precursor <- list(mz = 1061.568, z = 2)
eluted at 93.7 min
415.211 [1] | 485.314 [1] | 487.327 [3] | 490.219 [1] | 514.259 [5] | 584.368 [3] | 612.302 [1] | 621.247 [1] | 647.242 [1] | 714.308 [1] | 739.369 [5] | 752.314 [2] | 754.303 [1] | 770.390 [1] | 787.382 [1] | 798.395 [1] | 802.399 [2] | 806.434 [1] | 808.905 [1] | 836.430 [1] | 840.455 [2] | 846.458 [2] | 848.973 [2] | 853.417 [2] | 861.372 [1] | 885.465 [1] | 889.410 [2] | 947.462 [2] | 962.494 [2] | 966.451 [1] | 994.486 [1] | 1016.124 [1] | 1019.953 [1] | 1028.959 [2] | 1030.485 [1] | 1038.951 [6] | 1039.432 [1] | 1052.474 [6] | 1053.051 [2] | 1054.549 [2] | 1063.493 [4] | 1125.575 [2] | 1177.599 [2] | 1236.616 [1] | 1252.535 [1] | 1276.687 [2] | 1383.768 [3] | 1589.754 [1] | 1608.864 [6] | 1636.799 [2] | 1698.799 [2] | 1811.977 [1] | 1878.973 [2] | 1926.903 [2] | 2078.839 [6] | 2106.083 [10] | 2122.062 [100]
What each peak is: {"y14": 1608.864, "b5": 514.259, "b7": 739.369, "y12": 1383.768, "y5": 584.368, "prec-NH3^2": 1053.051, "y17^2": 962.494, "b17": 1878.973, "b9-NH3": 947.462, "b12": 1276.687, "y7": 846.458, "b11": 1177.599, "b8": 836.430, "y4": 485.314}
Sequence: VVNNSPQPQNVVFDVQIPK
Match confidence: secure
Modifications: none; Calculated mass: 2121.1219 Da; Backbone bonds with an ion: 9 of 18; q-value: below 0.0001; Protein's organism: Homo sapiens; Neutral mass: 2121.121 Da; Residues whose order the peaks leave open: N3-S5, P6-Q7, Q9-V11, F13-D14, Q16-I17, P18-K19

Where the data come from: Sample: Homo sapiens. Experimental condition: material: esophageal biopsy. Enzyme: trypsin. Measurements were performed with timsTOF Pro 2 as the instrument.